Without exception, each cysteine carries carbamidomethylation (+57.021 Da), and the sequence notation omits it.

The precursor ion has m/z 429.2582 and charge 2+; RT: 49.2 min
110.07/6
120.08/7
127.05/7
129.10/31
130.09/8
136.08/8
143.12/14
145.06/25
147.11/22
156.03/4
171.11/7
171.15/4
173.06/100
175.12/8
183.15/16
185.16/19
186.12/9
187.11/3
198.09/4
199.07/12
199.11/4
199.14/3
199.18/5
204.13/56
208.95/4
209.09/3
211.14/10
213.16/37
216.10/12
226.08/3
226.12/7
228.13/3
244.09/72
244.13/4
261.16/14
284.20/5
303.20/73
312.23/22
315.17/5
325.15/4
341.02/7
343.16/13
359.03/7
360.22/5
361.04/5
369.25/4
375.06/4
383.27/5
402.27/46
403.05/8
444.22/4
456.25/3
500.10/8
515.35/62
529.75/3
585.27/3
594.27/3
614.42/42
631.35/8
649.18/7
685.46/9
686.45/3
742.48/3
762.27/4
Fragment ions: 147.11: y1, 204.13: y2, 303.20: y3, 402.27: y4, 515.35: y5, 614.42: y6, 685.46: y7, 742.48: y8, 173.06: b2, 244.09: b3, 343.16: b4, 456.25: b5, 129.10: y1-H2O, 130.09: y1-NH3, 186.12: y2-H2O, 187.11: y2-NH3, 226.08: b3-H2O, 325.15: b4-H2O, 145.06: a2, 216.10: a3, 315.17: a4, 143.12: AV-CO internal, 171.11: AV internal, 171.15: VV-CO internal, 185.16: VI-CO internal, 199.14: VV internal, 213.16: VI internal, 228.13: GAV internal, 284.20: AVI internal, 312.23: VIV internal, 369.25: IVVG internal, 383.27: AVIV internal
Suggested sequence: DGAVIVVGK - 0.99
Modifications: none; Matched intensity: 78%; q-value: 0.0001; Protein: DegV family EDD domain-containing protein (GQ588_11935, A0A857DLL1); Position in protein: 193-201; Species: Dehalobacter restrictus; Order not shown by the fragments: none

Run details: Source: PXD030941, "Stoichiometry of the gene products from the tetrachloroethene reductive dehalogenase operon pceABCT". Species: Dehalobacter restrictus. Digestion enzyme: trypsin. The peptide ions were fragmented by HCD; the mass spectrometer was Orbitrap Exploris 480.